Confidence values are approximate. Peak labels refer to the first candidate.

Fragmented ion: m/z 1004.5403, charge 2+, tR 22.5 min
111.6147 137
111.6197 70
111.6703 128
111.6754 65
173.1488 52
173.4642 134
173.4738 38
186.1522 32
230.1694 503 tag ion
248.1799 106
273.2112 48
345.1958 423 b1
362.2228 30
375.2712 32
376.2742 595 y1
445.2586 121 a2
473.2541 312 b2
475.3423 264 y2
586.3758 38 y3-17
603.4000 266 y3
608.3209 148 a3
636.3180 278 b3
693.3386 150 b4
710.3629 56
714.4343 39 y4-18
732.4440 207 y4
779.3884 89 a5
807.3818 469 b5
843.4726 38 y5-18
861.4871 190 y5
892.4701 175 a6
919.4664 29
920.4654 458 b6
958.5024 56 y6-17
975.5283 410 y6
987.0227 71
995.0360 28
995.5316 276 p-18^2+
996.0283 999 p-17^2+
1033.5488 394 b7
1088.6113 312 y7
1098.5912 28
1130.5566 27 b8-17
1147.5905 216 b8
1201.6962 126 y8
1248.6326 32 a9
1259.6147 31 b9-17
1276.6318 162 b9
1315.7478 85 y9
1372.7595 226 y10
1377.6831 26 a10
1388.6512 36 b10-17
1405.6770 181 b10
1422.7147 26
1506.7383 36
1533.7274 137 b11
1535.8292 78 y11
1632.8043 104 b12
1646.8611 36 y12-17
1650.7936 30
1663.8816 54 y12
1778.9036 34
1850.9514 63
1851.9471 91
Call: (tmt)-DQYGNLLNEEQVK(tmt), probability 99%
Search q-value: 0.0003
Source protein: Dolichyl-phosphate-mannose--protein mannosyltransferase (CTHT_0011540, G0S0X1)
Position in protein: 842-854
Species: Chaetomium thermophilum

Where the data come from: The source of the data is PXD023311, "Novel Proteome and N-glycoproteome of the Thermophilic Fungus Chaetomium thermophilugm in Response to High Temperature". The origin of the sample is Thermochaetoides thermophila. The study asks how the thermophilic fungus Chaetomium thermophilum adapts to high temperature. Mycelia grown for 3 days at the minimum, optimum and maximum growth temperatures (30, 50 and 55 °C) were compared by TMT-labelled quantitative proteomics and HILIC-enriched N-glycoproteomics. Sample details: strain: CGMCC 3.17990; material: mycelium; medium: CCM medium; time: 3 days growth; temperature: 30, 50 and 55 °C mixed in one TMT set; fraction: 8. The digesting enzyme was trypsin. Fragmentation: HCD; instrument: Q Exactive Plus.